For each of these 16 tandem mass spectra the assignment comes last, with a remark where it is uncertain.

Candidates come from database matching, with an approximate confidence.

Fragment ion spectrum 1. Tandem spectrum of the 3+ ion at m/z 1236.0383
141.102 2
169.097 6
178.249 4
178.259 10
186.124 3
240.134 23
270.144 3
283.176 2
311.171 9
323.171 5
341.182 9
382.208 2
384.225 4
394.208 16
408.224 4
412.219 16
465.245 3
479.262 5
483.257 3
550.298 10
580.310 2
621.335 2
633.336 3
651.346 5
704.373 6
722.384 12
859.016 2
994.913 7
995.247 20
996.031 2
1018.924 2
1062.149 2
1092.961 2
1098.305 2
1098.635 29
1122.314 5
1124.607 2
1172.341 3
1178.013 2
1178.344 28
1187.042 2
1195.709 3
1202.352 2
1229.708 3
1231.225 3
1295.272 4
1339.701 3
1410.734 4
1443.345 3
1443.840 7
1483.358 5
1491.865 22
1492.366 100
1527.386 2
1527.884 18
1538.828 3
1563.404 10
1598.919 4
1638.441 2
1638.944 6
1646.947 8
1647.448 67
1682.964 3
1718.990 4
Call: TAPAAPAAAPPAEKAPVKKKAAKKAGGTPRKASGPPVSE picked at isotope +2
Match confidence: good
Assignments:
y30²⁺+i	1492.366
y34²⁺+i	1647.448
y37³⁺+i	1178.344
APA internal	240.134
y30²⁺	1491.865
y31²⁺+i	1527.884
b5	412.219
b5-H2O	394.208
b9	722.384
b4	341.182
APAA internal	311.171
y34²⁺	1646.947
y29²⁺+i	1443.840
b9-H2O	704.373
y34-NH3²⁺+i	1638.944
b4-H2O	323.171
PAAPAA internal	479.262
b8	651.346
y30-NH3²⁺	1483.358
PAAPA internal	408.224
a5	384.225
y15	1410.734
b8-H2O	633.336
b27-H2O²⁺	1231.225
y14	1339.701
b3	270.144
y16	1538.828
y29²⁺	1443.345
y11	1124.607
y37³⁺	1178.013
y31²⁺	1527.386
b7	580.310
y34-NH3²⁺	1638.441

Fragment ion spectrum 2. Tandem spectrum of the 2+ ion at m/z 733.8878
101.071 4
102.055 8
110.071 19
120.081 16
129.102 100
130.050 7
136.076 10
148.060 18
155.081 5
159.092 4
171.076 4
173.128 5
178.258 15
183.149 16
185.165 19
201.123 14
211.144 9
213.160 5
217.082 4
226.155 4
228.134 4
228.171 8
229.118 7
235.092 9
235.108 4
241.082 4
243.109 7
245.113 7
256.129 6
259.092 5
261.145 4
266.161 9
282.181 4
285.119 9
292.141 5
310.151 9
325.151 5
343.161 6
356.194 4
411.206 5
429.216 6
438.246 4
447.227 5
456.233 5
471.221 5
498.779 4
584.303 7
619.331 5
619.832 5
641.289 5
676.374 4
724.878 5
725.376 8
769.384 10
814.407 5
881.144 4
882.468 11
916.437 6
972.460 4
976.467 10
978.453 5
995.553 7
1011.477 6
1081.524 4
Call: DLNQLIKRYSSE picked at isotope +1
Match confidence: firm
Assignments:
y1	148.060
a2	201.123
y7	882.468
imm Y	136.076
y6	769.384
y2	235.092
precursor-NH3²⁺+i	725.376
imm E	102.055
b5	584.303
y1-H2O	130.050
y8	995.553
b2	229.118
b3	343.161
y10²⁺+i	619.832
precursor-NH3²⁺	724.878
b4	471.221
y5	641.289
y10²⁺	619.331
b3-H2O	325.151
imm Q	101.071
LNQ internal	356.194
y2-H2O	217.082

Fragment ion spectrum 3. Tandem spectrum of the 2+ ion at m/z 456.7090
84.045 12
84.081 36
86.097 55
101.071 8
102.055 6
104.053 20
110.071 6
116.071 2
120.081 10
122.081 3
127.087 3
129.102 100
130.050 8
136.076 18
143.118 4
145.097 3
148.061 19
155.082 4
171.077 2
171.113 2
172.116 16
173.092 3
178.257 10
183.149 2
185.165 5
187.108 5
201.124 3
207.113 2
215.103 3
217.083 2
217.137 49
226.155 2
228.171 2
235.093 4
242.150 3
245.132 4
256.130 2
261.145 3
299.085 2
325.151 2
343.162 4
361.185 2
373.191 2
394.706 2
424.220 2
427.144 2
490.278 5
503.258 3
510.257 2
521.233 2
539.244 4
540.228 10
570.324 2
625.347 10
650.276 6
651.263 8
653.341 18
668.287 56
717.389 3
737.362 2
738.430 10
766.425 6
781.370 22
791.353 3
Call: MIQLQEE + a sodium ion in place of a proton (+21.982 Da) (site open)
Match confidence: good
Assignments:
y5	668.287
imm L/I	86.097
a2	217.137
y6	781.370
imm M	104.053
y1	148.061
imm E-H2O	84.045
y4	540.228
y1-H2O	130.050
y5-NH3	651.263
imm Q	101.071
imm E	102.055
y5-H2O	650.276
b2	245.132
IQ internal	242.150
QLQE(na) internal	521.233
y3	427.144
y2	299.085
b3	373.191

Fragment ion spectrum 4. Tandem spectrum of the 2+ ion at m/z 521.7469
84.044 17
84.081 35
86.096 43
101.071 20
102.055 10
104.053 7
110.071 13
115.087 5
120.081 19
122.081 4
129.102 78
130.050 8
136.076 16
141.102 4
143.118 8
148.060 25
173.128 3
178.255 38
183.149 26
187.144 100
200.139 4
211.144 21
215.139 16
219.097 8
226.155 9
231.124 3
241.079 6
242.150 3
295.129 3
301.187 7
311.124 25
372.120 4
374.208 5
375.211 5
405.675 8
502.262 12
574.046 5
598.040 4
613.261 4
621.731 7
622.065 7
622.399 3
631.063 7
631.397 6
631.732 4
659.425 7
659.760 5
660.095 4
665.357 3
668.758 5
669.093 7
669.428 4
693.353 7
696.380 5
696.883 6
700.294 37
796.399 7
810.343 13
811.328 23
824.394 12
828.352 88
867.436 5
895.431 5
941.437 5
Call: unassigned

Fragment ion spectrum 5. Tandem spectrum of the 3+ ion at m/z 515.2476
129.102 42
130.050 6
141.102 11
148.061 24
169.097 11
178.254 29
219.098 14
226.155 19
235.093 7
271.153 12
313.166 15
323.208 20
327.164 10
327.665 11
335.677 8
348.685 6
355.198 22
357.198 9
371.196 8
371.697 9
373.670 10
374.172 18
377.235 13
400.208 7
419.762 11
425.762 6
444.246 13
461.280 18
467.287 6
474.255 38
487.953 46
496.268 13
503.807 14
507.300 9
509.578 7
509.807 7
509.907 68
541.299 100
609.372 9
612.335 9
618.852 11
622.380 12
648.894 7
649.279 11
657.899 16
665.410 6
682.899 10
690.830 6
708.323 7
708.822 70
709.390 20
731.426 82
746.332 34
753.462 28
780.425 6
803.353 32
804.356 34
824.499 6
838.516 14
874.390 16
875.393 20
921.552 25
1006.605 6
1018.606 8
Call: KGRAPC(cam)AGPSREEE
Match confidence: good
Assignments:
y6	746.332
y7	803.353
y1	148.061
y8	874.390
b2-NH3	169.097
y5	649.279
b6-NH3²⁺	327.164
y6²⁺	373.670
b7²⁺	371.196
b6²⁺	335.677
y13²⁺	708.323
precursor-NH3³⁺	509.578
y1-H2O	130.050

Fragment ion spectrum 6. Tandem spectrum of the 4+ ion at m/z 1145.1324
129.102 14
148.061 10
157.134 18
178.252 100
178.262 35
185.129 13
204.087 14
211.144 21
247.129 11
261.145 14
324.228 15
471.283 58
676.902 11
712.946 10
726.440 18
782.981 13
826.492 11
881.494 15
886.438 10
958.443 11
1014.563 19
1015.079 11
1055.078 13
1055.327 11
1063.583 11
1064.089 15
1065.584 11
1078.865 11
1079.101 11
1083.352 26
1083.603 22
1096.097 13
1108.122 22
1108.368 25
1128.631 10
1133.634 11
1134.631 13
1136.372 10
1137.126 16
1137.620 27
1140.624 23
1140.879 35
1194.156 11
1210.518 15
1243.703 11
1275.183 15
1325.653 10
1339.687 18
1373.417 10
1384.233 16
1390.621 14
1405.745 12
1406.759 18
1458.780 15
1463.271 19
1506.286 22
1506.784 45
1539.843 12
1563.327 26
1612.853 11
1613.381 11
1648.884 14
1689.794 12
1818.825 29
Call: AITQIRAKGLQTAVLSN(deam)NFYLPNQKSFLPLDRKQFDVIVE picked at isotope +1
Match confidence: fair
Lower-ranked matches: AITQIRAKGLQTAVLSNN(deam)FYLPNQKSFLPLDRKQFDVIVE picked at isotope +1 [speculative]
Assignments under the best match:
y25²⁺	1506.784
precursor-NH3⁴⁺+i	1140.879
y19²⁺+i	1137.620
y26²⁺	1563.327
precursor-NH3⁴⁺	1140.624
y24²⁺	1463.271
b19²⁺	1014.563
a2	157.134
b14²⁺	726.440
y19²⁺	1137.126
y21²⁺	1275.183
LPL internal	324.228
y12	1458.780
b2	185.129
b20²⁺	1096.097
y9+i	1134.631
b15²⁺	782.981
y23²⁺	1405.745
y27²⁺	1612.853
y9	1133.634
y2	247.129
b16²⁺	826.492
b13²⁺	676.902
b36³⁺	1373.417
y1	148.061

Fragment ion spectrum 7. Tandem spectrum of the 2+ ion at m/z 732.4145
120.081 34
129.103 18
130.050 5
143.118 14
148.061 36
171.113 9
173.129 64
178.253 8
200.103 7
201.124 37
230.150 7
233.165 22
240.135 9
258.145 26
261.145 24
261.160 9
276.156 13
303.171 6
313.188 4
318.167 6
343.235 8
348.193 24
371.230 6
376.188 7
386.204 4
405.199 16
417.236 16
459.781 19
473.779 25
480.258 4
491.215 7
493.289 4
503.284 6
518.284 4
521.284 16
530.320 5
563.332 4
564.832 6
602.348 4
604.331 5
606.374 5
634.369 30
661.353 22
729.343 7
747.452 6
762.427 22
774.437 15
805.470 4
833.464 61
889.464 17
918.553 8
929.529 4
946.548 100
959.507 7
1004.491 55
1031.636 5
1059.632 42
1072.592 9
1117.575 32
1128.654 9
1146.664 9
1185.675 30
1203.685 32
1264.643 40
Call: AQLAHIQALISGIE
Match confidence: firm
Assignments:
b9	946.548
IS-CO internal	173.129
b8	833.464
b10	1059.632
IS internal	201.124
y1	148.061
b12	1203.685
b6	634.369
b12-H2O	1185.675
ISG internal	258.145
b9²⁺	473.779
y2	261.145
b7	762.427
b5	521.284
y4	405.199
b8²⁺	417.236
GI-CO internal	143.118
b11-H2O	1128.654
b11	1146.664
ISG-H2O internal	240.135
GI internal	171.113
a9	918.553
b2	200.103
b11-H2O²⁺	564.832
y3	318.167
LISG internal	371.230
a10	1031.636
b10²⁺	530.320
a6	606.374
y1-H2O	130.050
a5	493.289
y5	518.284
a8	805.470
b3	313.188
b9-NH3	929.529
b12²⁺	602.348

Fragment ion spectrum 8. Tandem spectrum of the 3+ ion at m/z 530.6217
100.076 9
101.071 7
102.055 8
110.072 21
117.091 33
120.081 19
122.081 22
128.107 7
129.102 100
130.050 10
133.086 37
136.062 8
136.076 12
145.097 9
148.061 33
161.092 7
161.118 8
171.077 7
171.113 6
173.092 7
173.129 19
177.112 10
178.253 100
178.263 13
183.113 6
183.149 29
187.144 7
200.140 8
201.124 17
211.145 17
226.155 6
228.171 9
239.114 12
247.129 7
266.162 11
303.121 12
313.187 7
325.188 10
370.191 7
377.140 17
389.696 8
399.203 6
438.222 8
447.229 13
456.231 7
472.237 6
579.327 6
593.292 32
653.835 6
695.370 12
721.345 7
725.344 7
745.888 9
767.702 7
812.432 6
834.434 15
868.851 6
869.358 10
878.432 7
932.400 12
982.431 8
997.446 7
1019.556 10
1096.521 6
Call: unassigned

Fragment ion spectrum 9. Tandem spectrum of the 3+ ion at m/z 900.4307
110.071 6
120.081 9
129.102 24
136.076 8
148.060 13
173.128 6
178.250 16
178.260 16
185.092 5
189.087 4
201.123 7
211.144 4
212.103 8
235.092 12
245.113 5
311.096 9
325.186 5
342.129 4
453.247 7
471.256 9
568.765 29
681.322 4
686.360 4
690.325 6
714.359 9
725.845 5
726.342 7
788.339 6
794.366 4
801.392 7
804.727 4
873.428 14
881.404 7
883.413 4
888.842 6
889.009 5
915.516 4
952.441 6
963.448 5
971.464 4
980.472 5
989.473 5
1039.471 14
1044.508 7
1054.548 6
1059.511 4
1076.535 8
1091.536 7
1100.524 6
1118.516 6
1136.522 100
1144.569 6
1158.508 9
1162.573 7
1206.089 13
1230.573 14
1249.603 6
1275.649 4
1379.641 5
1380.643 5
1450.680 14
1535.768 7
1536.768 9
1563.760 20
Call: SSNPNLQSLLSTDALPSASKGWSTSE with a sodium ion in place of a proton (+21.982 Da); the site is not settled
Match confidence: tentative
Assignments:
y11	1136.522
y11²⁺	568.765
b15	1563.760
b14	1450.680
y10	1039.471
y23²⁺	1206.089
y1	148.060
y2	235.092
a15+i	1536.768
PSASK internal	471.256
NP internal	212.103
y8	881.404
a15	1535.768
SL internal	201.123
PNLQ internal	453.247
y21-H2O²⁺	1091.536
y12	1249.603
SL-CO internal	173.128
y9	952.441
y11-H2O	1118.516
b10	1054.548
PS internal	185.092
b13+i	1380.643
b13	1379.641
PNL internal	325.186
y19-NH3²⁺	971.464
LP internal	211.144
y7	794.366
ST internal	189.087

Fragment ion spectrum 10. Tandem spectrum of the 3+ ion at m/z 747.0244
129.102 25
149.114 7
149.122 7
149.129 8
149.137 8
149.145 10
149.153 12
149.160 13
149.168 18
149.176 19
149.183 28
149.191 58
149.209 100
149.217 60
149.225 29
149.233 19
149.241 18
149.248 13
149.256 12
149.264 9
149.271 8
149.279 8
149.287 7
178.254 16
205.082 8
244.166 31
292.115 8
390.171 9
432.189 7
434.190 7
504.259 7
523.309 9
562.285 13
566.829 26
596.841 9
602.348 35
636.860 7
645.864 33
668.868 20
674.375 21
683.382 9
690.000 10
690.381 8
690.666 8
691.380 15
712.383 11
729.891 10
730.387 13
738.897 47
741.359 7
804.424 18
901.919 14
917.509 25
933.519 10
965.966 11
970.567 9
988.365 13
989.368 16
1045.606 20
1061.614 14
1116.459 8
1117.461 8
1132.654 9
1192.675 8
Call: ATHKTSTSPIVKSFNRNEC(cys)
Match confidence: speculative
Assignments:
y7	988.365
y8+i	1117.461
y8	1116.459
b10-NH3²⁺	504.259
precursor-NH3³⁺	741.359

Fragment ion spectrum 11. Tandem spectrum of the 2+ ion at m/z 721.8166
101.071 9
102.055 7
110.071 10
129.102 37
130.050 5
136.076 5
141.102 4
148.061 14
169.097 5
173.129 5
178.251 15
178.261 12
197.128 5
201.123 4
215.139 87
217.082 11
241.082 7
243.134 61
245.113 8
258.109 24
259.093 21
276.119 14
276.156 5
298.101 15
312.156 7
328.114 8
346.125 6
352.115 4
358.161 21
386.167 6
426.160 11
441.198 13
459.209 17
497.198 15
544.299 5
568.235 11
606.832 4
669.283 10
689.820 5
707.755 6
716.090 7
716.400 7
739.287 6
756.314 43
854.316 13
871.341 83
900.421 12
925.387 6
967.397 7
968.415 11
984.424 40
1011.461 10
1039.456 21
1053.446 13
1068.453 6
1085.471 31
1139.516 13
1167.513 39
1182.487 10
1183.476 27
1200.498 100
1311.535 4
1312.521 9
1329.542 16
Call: unknown

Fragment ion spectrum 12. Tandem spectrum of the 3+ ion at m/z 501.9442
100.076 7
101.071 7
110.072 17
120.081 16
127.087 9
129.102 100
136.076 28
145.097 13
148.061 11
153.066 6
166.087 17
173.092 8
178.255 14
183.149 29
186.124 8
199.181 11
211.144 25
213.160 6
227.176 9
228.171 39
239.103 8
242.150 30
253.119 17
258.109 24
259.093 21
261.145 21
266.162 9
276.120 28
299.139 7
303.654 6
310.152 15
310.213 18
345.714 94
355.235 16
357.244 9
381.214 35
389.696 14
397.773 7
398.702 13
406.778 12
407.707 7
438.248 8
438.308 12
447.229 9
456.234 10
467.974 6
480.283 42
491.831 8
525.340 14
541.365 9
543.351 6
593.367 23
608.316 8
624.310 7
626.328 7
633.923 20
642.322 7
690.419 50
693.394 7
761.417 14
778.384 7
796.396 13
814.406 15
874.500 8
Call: ATHKTSTSPIVKSF
Match confidence: firm
Assignments:
y6²⁺	345.714
y6	690.419
y4	480.283
VK internal	228.171
y3	381.214
PI-CO internal	183.149
STS internal	276.120
PI internal	211.144
STS-H2O internal	258.109
y5	593.367
b5-H2O²⁺	261.145
PIV internal	310.213
y2	253.119
imm H	110.072
y1	166.087
imm F	120.081
b8	814.406
b3	310.152
PIVKS internal	525.340
a2	145.097
b8-H2O²⁺	398.702
b8-H2O	796.396
PIVK internal	438.308
b9²⁺	456.234
HK internal	266.162
b9-H2O²⁺	447.229
b6-H2O	608.316
b2	173.092
b4	438.248
b6	626.328
b8²⁺	407.707
IV internal	213.160

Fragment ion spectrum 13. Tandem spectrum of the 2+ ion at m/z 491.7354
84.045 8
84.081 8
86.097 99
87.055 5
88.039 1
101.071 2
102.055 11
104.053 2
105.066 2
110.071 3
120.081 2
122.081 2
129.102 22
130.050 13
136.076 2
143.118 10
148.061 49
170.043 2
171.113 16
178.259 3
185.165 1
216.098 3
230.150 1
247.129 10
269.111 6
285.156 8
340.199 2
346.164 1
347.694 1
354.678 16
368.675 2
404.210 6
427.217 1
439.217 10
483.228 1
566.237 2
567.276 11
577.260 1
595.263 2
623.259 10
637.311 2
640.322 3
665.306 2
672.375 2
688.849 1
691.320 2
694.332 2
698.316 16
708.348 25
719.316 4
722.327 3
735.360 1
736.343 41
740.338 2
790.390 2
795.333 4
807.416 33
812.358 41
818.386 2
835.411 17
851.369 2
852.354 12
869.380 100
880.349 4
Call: no reliable match

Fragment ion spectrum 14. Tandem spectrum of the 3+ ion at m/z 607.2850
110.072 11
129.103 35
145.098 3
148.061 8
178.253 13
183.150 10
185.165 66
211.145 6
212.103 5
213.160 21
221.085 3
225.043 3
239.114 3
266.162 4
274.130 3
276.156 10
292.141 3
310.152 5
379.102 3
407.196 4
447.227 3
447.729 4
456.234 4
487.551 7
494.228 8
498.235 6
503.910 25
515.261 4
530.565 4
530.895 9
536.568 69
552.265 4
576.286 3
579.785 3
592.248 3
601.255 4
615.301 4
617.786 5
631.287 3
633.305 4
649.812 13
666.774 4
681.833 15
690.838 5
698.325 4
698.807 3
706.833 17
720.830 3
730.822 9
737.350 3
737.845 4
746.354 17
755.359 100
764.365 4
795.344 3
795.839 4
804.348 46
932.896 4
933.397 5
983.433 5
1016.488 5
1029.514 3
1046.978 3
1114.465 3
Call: IVPNS(ph)AEERLHSMKE
Match confidence: firm
Assignments:
y13-H3PO4²⁺	755.359
y13³⁺	536.568
a2	185.165
y13²⁺	804.348
b2	213.160
y12-H3PO4²⁺	706.833
y11-H3PO4²⁺	649.812
imm H	110.072
y2	276.156
y4	494.228
y1	148.061
PN internal	212.103
y13-NH3²⁺	795.839
y8²⁺	515.261
y3	407.196
y10²⁺	615.301
b12-H2O²⁺	698.325
y5	631.287
y13-H2O²⁺	795.344
y8	1029.514
y11²⁺	698.807
y9²⁺	579.785
PNS(ph) internal	379.102

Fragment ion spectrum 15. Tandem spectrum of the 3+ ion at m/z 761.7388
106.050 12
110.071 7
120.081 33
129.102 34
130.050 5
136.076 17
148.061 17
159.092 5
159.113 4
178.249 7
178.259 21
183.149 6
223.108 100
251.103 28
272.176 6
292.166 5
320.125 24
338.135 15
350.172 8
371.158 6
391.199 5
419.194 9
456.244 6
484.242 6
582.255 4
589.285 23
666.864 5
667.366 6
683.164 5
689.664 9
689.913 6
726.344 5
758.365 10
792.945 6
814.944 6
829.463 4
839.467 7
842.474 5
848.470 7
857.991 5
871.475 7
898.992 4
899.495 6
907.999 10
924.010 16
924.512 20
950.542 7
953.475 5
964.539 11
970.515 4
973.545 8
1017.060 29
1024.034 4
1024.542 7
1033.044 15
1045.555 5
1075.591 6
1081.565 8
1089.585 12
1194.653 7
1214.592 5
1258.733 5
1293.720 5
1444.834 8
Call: SYSVYVYKVLKQVHPDTGIS
Match confidence: firm
Assignments:
a2	223.108
y18²⁺	1017.060
b2	251.103
b3-H2O	320.125
y6	589.285
y16²⁺+i	924.512
imm Y	136.076
y16²⁺	924.010
b3	338.135
b18²⁺	1033.044
y1	106.050
b19²⁺	1089.585
y17-H2O²⁺	964.539
b4-H2O	419.194
y17²⁺	973.545
y10	1081.565
YSV internal	350.172
b18-H2O²⁺+i	1024.542
y11	1194.653
imm H	110.071
PDTGI internal	484.242
y14²⁺	792.945
PDTG internal	371.158
y7	726.344
YK internal	292.166
y12	1293.720
y15²⁺	842.474
y9	953.475
b5-H2O	582.255
b18-H2O²⁺	1024.034

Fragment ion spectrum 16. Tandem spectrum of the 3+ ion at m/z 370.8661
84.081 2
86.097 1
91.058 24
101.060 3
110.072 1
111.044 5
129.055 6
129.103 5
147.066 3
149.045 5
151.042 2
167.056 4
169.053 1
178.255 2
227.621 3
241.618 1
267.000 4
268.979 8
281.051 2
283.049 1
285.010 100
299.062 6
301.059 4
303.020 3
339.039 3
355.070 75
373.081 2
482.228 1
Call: unknown

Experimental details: Sample: Homo sapiens. Experimental condition: material: cell lysate affinity pull-down; extract: anti-HA pull-down. Digestion enzyme: Glu-C. Fragmentation: HCD; instrument: Orbitrap Fusion Lumos.